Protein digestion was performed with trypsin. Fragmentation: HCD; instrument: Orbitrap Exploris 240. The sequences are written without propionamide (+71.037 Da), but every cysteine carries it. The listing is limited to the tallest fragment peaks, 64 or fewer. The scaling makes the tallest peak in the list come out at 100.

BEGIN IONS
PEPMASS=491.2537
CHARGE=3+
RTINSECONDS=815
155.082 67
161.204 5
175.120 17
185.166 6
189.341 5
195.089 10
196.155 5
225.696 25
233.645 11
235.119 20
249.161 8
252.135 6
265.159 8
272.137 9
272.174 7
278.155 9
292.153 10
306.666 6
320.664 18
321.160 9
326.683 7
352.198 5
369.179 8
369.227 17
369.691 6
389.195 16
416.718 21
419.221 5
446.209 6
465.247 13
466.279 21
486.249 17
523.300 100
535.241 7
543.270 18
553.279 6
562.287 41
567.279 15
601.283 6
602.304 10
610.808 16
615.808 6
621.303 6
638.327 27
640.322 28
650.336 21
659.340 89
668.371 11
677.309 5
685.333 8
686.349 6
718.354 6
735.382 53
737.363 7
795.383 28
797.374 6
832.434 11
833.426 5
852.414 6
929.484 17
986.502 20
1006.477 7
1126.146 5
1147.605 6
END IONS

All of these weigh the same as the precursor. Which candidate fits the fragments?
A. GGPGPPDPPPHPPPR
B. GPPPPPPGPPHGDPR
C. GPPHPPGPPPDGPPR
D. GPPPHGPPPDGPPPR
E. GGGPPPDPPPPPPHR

Select D (GPPPHGPPPDGPPPR). The counts of b and y ions that match are 6 for A, 8 for B, 18 for C, 24 for D and 1 for E.

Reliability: 99%
Assigned peaks: 155.082 (b2) | 175.120 (y1) | 195.089 (int HG) | 233.645 (y4^2) | 235.119 (int PH) | 252.135 (b3) | 272.137 (b6^2) | 272.174 (y2) | 320.664 (b7^2) | 352.198 (y3-NH3) | 369.227 (y3) | 389.195 (int PPHG) | 416.718 (y8^2) | 465.247 (y9^2) | 466.279 (y4) | 486.249 (b5) | 523.300 (y5) | 543.270 (b6) | 553.279 (y11-H2O^2) | 562.287 (y11^2) | 602.304 (y12-NH3^2) | 610.808 (y12^2) | 621.303 (y6-NH3) | 638.327 (y6) | 640.322 (b7) | 650.336 (y13-H2O^2) | 659.340 (y13^2) | 718.354 (y7-NH3) | 735.382 (y7) | 832.434 (y8) | 929.484 (y9) | 986.502 (y10) | 1006.477 (b11)